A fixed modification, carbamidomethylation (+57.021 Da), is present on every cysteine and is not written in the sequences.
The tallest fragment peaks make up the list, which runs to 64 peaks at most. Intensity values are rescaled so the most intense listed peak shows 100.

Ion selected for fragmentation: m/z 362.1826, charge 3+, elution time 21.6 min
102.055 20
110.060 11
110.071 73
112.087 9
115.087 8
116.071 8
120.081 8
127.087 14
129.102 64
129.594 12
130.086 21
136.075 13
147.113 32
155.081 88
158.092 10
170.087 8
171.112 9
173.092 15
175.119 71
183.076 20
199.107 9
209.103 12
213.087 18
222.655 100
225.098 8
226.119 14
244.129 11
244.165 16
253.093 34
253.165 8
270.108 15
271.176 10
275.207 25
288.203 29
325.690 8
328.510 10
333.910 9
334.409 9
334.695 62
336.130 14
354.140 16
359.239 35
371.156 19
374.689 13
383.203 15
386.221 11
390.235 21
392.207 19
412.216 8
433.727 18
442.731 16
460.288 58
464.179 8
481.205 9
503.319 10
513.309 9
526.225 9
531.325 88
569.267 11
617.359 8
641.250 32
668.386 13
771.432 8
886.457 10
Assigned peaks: 175.119 y1 | 288.203 y2 | 359.239 y3 | 460.288 y4 | 531.325 y5 | 668.386 y6 | 334.695 y6^2+ | 392.207 y7^2+ | 442.731 y8^2+ | 158.092 y1-NH3 | 271.176 y2-NH3 | 513.309 y5-H2O | 325.690 y6-H2O^2+ | 383.203 y7-H2O^2+ | 433.727 y8-H2O^2+ | 183.076 b2-H2O | 102.055 a1 | 173.092 a2 | 209.103 int HA | 225.098 int DH-CO | 226.119 int ATA-H2O | 244.129 int ATA | 253.093 int DH | 336.130 int TDH-H2O | 354.140 int TDH | 110.071 immonium H | 112.087 immonium R-NH3
Interpretation: EATDHATALR
Confidence: 90%
PTMs: none | Chemical formula: C44H73N15O17 | Monoisotopic mass: 1083.5309 Da | Backbone bonds with an ion: 8 of 9 | Protein match: Kazrin (KAZN, Q674X7) | Order not fixed by the main ion series: E1-A2

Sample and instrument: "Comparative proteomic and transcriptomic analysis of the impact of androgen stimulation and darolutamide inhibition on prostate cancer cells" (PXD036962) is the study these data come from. Sample origin: Homo sapiens. Recorded for this sample: strain: VCaP; material: prostate cancer cell line. Digestion protease: trypsin. Acquisition details: instrument Q Exactive Plus, fragmentation HCD.